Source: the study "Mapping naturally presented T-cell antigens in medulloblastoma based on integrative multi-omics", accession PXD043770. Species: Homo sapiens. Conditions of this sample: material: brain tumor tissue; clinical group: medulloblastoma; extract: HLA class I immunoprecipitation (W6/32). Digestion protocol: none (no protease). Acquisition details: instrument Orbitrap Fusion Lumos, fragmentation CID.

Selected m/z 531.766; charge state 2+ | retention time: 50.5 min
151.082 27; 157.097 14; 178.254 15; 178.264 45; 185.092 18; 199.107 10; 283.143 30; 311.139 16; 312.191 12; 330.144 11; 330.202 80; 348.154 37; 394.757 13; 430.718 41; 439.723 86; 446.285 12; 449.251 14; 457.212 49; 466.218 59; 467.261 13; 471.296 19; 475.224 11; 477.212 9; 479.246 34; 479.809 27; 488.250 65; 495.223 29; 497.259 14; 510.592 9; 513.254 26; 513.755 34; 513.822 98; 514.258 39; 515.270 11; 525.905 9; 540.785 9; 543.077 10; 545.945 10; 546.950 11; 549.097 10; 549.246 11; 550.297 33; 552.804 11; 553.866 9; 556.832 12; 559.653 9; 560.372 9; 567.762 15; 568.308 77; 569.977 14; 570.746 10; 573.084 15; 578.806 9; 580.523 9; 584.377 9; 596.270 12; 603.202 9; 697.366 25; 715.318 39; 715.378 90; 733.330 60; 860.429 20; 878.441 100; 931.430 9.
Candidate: SPYFTHPTI (confidence 99%)
Modifications: none
Molecular formula: C51H71N11O14
Theoretical neutral mass: 1061.5182 Da
Protein match: Nuclear factor 1 X-type (NFIX, Q14938)
Taxon: Homo sapiens
Neutral mass: 1061.517 Da
Order not shown by the fragments: P7-T8
Peak identities:
y7 878.441
y6 715.378
y7^2 439.723
y3 330.202
y5 568.308
y8^2 488.250
b6 733.330
b8^2 466.218
b8-H2O^2 457.212
y7-H2O^2 430.718
b6-H2O 715.318
b3 348.154
y8-H2O^2 479.246
y5-H2O 550.297
int YF-CO 283.143
b4 495.223
y6-H2O 697.366
y7-H2O 860.429
b2 185.092
int YF 311.139
y4-H2O 449.251
a2 157.097
y4 467.261
b5 596.270
y3-H2O 312.191
b3-H2O 330.144
int YFTH 549.246
int PT 199.107
b8 931.430
b4-H2O 477.212